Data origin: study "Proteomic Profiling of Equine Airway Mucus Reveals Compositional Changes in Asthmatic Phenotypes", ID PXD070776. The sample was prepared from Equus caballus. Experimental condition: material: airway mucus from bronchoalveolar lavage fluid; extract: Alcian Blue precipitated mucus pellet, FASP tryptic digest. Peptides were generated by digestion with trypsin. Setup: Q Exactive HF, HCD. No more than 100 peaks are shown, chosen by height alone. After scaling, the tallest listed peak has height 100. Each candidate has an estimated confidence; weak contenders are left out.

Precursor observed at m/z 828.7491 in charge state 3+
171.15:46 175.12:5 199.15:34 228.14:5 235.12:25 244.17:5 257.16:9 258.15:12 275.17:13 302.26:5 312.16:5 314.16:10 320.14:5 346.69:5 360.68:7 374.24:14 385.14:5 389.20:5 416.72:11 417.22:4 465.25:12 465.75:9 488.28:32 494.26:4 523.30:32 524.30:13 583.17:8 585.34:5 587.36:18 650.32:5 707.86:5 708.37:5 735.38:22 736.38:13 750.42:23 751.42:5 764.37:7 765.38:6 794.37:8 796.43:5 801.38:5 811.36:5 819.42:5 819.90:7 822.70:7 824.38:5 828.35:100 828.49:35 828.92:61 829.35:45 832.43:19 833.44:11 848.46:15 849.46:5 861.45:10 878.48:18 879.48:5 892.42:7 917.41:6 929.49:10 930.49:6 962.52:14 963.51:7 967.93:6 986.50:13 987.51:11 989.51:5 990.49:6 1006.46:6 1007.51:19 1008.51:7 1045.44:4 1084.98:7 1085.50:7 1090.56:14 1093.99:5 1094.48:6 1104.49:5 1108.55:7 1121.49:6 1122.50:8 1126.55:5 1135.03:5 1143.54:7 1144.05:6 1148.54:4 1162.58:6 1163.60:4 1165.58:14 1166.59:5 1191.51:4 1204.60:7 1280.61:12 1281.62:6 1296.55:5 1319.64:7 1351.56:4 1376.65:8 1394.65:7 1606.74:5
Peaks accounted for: 275.17 -> y2, 374.24 -> y3, 488.28 -> y4, 587.36 -> y5, 750.42 -> y6, 878.48 -> y7, 1007.51 -> y8, 1108.55 -> y9, 1165.58 -> y10, 1280.61 -> y11, 1394.65 -> y12, 1093.99 -> y19²⁺, 1143.54 -> y20²⁺, 199.15 -> b2, 735.38 -> b7, 848.46 -> b8, 962.52 -> b9, 1090.56 -> b10, 1204.60 -> b11, 1319.64 -> b12, 1376.65 -> b13, 1606.74 -> b15, 257.16 -> y2-H2O, 258.15 -> y2-NH3, 861.45 -> y7-NH3, 989.51 -> y8-H2O, 990.49 -> y8-NH3, 1148.54 -> y10-NH3, 1084.98 -> y19-H2O²⁺, 1085.50 -> y19-NH3²⁺, 1135.03 -> y20-NH3²⁺, 171.15 -> a2, 228.14 -> internal NL, 736.38 -> b7 M+1, 751.42 -> y6 M+1, 849.46 -> b8 M+1, 879.48 -> y7 M+1, 1008.51 -> y8 M+1, 1094.48 -> y19²⁺ M+1, 1144.05 -> y20²⁺ M+1, 1166.59 -> y10 M+1, 1281.62 -> y11 M+1
Best hit: VVVGEHNLNQNDGTEQYVNVQK (very high)
Modifications: none | Elemental formula: C105H166N32O38 | Cleavages seen: 16 of 21 | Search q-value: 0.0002 | Protein match: Chymotrypsin-like elastase family member 1 (CELA1, A0A9L0S8Y7) | Order taken from the database: G4-N7, Q21-K22